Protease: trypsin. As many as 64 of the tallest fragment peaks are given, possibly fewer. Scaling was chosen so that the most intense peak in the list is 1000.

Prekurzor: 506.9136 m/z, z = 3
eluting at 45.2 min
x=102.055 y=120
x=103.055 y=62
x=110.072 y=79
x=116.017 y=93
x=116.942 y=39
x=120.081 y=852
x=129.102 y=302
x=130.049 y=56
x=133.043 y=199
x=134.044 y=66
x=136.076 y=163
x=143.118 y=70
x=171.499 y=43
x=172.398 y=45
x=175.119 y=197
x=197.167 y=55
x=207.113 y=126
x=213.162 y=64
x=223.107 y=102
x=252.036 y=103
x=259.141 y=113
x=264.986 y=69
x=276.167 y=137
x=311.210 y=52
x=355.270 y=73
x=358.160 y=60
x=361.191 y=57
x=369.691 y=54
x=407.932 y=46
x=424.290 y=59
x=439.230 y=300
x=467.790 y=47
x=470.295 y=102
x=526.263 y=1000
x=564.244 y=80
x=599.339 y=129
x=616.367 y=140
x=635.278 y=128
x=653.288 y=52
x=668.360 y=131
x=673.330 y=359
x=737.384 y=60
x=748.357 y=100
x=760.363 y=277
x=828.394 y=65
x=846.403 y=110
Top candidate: KLLDEC(cam)SFSYTR
Certainty: 99%
Runners-up: none in contention
Mods: carbamidomethylation on C6
Formula: C66H103N17O22S
Mass error: +0.4 ppm
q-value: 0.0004
Annotation:
- 102.06: imm(E)
- 120.08: imm(F)
- 133.04: imm(C(cam))
- 136.08: imm(Y)
- 175.12: y1
- 259.14: y2-NH3
- 276.17: y2
- 355.27: b3
- 358.16: int. LDE
- 439.23: y3
- 470.30: b4
- 526.26: y4
- 599.34: b5
- 673.33: y5
- 760.36: y6
- 828.39: b7-H2O
- 846.40: b7